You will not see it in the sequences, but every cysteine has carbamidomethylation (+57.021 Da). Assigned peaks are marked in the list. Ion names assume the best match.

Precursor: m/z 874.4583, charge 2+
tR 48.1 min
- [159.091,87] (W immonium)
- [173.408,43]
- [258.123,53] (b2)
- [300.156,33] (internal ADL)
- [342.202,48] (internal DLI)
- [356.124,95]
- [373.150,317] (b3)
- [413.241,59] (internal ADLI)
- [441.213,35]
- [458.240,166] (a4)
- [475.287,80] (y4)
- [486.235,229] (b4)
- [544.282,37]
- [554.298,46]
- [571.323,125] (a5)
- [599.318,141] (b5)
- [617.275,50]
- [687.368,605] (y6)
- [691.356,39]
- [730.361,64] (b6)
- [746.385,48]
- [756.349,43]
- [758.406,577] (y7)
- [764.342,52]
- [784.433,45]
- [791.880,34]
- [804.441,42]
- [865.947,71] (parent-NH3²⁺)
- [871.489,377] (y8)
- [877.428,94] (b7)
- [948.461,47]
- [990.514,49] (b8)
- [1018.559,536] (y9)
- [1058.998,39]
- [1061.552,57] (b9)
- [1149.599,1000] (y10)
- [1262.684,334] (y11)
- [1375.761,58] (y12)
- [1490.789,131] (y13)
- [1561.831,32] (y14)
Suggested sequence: WADLIMFLAPDTVQK [very high, 99%]
Mods: none
Molecular formula: C82H126N18O22S
Mass error: +0.3 ppm
Backbone bonds with an ion: 10 of 14
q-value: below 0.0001
Order not shown by the fragments: P10-D11, T12-K15

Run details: Organism of origin: Ferrimicrobium acidiphilum DSM 19497. The sample: strain: DSM 19497; material: cells. Protein digestion was performed with trypsin. Spectra were acquired by HCD fragmentation; the instrument was Orbitrap Fusion.